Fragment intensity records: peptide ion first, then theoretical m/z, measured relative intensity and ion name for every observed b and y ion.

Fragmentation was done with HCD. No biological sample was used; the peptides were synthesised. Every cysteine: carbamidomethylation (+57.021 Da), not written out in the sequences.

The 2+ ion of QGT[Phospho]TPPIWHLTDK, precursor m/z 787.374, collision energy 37
	147.113 18 y(1)
	186.087 9 b(2)
	262.140 22 y(2)
	363.187 37 y(3)
	367.101 8 b(3)
	476.271 24 y(4)
	505.277 12 y(8) 2+
	553.803 38 y(9) 2+
	613.330 35 y(5)
	799.410 42 y(6)
	912.494 10 y(7)
	1009.547 65 y(8)
	1106.599 100 y(9)

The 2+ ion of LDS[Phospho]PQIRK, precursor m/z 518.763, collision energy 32
	147.113 13 y(1)
	229.118 20 b(2)
	303.214 20 y(2)
	321.208 58 y(5) 2+
	396.117 21 b(3)
	404.707 18 y(6) 2+
	416.298 20 y(3)
	462.221 6 y(7) 2+
	544.357 13 y(4)
	621.228 3 b(5)
	641.409 100 y(5)
	808.408 8 y(6)
	890.413 4 b(7)
	923.435 11 y(7)

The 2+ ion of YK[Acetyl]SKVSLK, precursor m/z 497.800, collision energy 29
	147.113 45 y(1)
	260.197 4 y(2)
	334.176 41 b(2)
	347.229 17 y(3)
	416.269 33 y(7) 2+
	421.208 8 b(3)
	446.297 4 y(4)
	574.392 10 y(5)
	648.372 10 b(5)
	661.424 100 y(6)
	735.404 3 b(6)
	831.530 16 y(7)
	848.488 17 b(7)